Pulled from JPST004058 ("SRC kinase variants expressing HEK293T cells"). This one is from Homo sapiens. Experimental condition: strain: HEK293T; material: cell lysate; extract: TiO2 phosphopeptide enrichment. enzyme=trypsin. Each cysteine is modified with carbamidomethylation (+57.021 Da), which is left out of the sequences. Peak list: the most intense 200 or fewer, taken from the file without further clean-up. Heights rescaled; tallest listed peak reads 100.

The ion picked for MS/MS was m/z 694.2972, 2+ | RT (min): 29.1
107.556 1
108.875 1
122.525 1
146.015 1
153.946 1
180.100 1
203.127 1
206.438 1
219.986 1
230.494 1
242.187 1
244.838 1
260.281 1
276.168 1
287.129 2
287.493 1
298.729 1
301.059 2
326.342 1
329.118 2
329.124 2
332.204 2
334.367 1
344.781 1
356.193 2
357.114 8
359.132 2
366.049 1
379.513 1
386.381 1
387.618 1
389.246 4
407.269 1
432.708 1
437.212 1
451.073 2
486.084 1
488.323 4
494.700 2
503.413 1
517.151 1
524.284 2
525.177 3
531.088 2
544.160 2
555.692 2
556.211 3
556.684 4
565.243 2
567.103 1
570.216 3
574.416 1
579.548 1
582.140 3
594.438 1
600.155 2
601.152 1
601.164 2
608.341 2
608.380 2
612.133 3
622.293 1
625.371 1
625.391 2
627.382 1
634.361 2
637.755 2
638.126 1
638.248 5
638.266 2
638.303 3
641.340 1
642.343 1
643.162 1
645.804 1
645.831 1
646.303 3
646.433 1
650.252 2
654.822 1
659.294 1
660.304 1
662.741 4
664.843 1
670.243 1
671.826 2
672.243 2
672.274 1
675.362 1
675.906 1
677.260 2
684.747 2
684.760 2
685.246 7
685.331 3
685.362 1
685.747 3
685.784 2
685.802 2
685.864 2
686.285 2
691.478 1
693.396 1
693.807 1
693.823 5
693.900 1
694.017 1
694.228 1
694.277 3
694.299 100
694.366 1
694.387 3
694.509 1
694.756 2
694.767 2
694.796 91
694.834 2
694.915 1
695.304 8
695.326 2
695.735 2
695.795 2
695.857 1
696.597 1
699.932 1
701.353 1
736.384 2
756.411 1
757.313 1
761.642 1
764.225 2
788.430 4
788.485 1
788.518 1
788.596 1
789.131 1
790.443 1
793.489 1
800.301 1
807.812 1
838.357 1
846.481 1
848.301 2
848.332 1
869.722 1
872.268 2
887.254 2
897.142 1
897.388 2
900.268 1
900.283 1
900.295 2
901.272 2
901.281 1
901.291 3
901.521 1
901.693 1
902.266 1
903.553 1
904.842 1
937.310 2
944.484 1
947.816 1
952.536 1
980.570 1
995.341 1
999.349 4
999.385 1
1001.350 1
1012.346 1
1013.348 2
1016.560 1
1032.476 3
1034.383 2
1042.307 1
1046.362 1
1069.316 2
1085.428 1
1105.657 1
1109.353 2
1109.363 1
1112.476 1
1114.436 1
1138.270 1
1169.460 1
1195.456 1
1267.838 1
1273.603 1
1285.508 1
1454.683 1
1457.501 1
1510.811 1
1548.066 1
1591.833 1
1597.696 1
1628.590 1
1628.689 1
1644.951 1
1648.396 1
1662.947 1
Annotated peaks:
  276.168 y2
  389.246 y3
  488.323 y4
  625.371 y5
  788.430 y6
  637.755 y8^2+
  357.114 b2
  600.155 b3
  900.268 b5
  999.349 b6
  608.341 y5-NH3
  582.140 b3-H2O
  1195.456 b8-H2O
  329.124 a2
  872.268 a5
  685.784 prec-NH3^2+
  544.160 internal-Y[Phospho]YH
  686.285 prec-NH3^2+ M+1
Proposed peptide: IY[Phospho]Y[Phospho]YHVITR 99%
PTMs: phosphorylation on Y2 and phosphorylation on Y3
Theoretical neutral mass: 1386.5775 Da
Cleavages seen: 7 of 8
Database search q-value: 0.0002
Protein: Histone-lysine N-methyltransferase SETD2 (SETD2, Q9BYW2)
Location: 2405-2413
Species: Homo sapiens
Observed mass: 1386.580 Da
Residues the ladder does not order: T8-R9